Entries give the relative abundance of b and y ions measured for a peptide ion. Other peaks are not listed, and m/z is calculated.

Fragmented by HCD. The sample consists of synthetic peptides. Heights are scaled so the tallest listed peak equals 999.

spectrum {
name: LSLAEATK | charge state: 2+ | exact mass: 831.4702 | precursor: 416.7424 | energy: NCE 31
|Peak m/z|Rel. Int.|label|
|:---|:---|:---|
|147.113|126|y1|
|201.123|339|b2|
|248.160|304|y2|
|316.684|14|y6^2|
|319.198|359|y3|
|448.240|256|y4|
|519.277|649|y5|
|585.324|37|b6|
|632.361|735|y6|
|719.393|999|y7|
}

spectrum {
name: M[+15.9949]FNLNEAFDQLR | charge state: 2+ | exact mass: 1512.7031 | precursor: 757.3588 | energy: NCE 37
|Peak m/z|Rel. Int.|label|
|:---|:---|:---|
|175.119|471|y1|
|288.203|106|y2|
|295.111|827|b2|
|409.154|573|b3|
|416.262|908|y3|
|522.238|123|b4|
|531.289|241|y4|
|678.357|402|y5|
|749.394|782|y6|
|878.437|469|y7|
|992.480|999|y8|
|1105.564|552|y9|
|1219.607|575|y10|
|1366.675|90|y11|
}

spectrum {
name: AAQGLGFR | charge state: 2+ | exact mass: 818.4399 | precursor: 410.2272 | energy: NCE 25
|Peak m/z|Rel. Int.|label|
|:---|:---|:---|
|143.081|264|b2|
|175.119|58|y1|
|246.650|46|y4^2|
|271.140|66|b3|
|322.187|63|y2|
|328.162|46|b4|
|339.190|133|y6^2|
|374.709|55|y7^2|
|379.209|388|y3|
|441.246|5|b5|
|492.293|120|y4|
|549.314|999|y5|
|677.373|490|y6|
|748.410|55|y7|
}

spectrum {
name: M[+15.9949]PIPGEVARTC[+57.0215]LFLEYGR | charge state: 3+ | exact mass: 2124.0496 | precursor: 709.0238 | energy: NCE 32
|Peak m/z|Rel. Int.|label|
|:---|:---|:---|
|175.119|66|y1|
|245.095|104|b2|
|358.180|163|b3|
|395.204|38|y3|
|524.246|8|y4|
|637.330|14|y5|
|657.835|8|y10^2|
|671.336|8|b12^2|
|693.353|17|y11^2|
|742.888|40|y12^2|
|784.399|16|y6|
|807.409|25|y13^2|
|835.920|71|y14^2|
|884.446|999|y15^2|
|897.483|9|y7|
|940.988|84|y16^2|
|947.466|11|b16^2|
|989.514|65|y17^2|
|1057.514|13|y8|
|1158.561|17|y9|
}

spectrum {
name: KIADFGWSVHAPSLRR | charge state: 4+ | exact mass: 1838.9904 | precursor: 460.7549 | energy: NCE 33
|Peak m/z|Rel. Int.|label|
|:---|:---|:---|
|175.119|332|y1|
|222.656|3|y3^2|
|242.186|45|b2|
|279.500|334|y7^3|
|312.523|57|y8^3|
|313.223|21|b3|
|314.698|139|y5^2|
|331.220|10|y2|
|341.533|90|y9^3|
|350.217|330|y6^2|
|403.560|54|y10^3|
|418.746|775|y7^2|
|422.567|58|y11^3|
|428.250|100|b4|
|444.304|5|y3|
|468.280|308|y8^2|
|471.590|111|y12^3|
|503.933|9|b14^3|
|509.932|20|y13^3|
|511.796|999|y9^2|
|531.336|11|y4|
|533.611|24|y14^3|
|571.306|22|y15^3|
|575.319|34|b5|
|604.836|253|y10^2|
|628.389|171|y5|
|632.340|106|b6|
|633.347|577|y11^2|
|699.426|54|y6|
|706.881|285|y12^2|
|755.396|15|b14^2|
|764.394|209|y13^2|
|799.913|138|y14^2|
|818.420|22|b7|
|836.485|15|y7|
|905.452|21|b8|
|1004.520|7|b9|
}

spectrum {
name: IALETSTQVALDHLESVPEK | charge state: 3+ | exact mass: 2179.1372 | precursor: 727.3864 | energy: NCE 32
|Peak m/z|Rel. Int.|label|
|:---|:---|:---|
|147.113|182|y1|
|185.128|701|b2|
|298.213|123|b3|
|373.208|999|y3|
|472.277|41|y4|
|559.309|84|y5|
|619.325|89|y11^2|
|668.859|111|y12^2|
|688.351|95|y6|
|732.888|51|y13^2|
|783.412|134|y14^2|
|801.435|67|y7|
|826.928|174|y15^2|
|877.452|291|y16^2|
|938.494|100|y8|
|941.973|116|y17^2|
|998.515|180|y18^2|
|1034.034|66|y19^2|
|1053.521|129|y9|
|1166.605|167|y10|
|1237.642|226|y11|
|1336.711|91|y12|
}

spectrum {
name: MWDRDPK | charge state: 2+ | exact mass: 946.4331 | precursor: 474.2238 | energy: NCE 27
|Peak m/z|Rel. Int.|label|
|:---|:---|:---|
|147.113|53|y1|
|244.166|709|y2|
|318.127|10|b2|
|352.645|1|b5^2|
|408.704|2|y6^2|
|433.154|6|b3|
|515.294|13|y4|
|589.255|11|b4|
|630.321|27|y5|
|704.282|999|b5|
|801.335|4|b6|
|816.400|25|y6|
}

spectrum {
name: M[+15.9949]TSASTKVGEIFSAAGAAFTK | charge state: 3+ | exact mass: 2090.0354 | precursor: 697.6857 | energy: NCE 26
|Peak m/z|Rel. Int.|label|
|:---|:---|:---|
|147.113|57|y1|
|248.160|82|y2|
|249.090|421|b2|
|336.122|61|b3|
|368.703|16|y8^2|
|395.229|98|y3|
|407.159|24|b4|
|412.219|19|y9^2|
|466.266|70|y4|
|485.753|144|y10^2|
|494.192|26|b5|
|504.737|172|b10^2|
|537.303|69|y5|
|542.295|20|y11^2|
|561.279|224|b11^2|
|594.325|556|y6|
|634.813|107|b12^2|
|635.327|22|y13^2|
|665.362|611|y7|
|678.329|87|b13^2|
|713.848|27|b14^2|
|723.334|25|b7|
|736.399|484|y8|
|748.909|68|y15^2|
|799.433|101|y16^2|
|823.431|958|y9|
|842.949|267|y17^2|
|878.467|414|y18^2|
|921.983|999|y19^2|
|970.499|641|y10|
|972.507|223|y20^2|
|1008.467|232|b10|
|1083.583|101|y11|
|1121.551|217|b11|
|1268.619|22|b12|
|1269.647|126|y13|
|1368.716|80|y14|
}

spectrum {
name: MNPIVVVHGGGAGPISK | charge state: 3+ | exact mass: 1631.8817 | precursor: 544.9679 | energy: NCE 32
|Peak m/z|Rel. Int.|label|
|:---|:---|:---|
|147.113|141|y1|
|234.145|342|y2|
|246.091|559|b2|
|251.155|16|y5^2|
|343.143|32|b3|
|347.229|13|y3|
|440.735|489|y10^2|
|444.282|56|y4|
|490.270|435|y11^2|
|501.303|102|y5|
|531.282|27|b11^2|
|572.340|18|y6|
|589.338|999|y13^2|
|629.362|46|y7|
|645.880|312|y14^2|
|686.383|138|y8|
|694.406|932|y15^2|
|700.379|30|b15^2|
|743.405|552|y9|
|751.428|84|y16^2|
|880.464|468|y10|
|979.532|238|y11|
|1078.600|191|y12|
|1177.669|86|y13|
|1290.753|14|y14|
}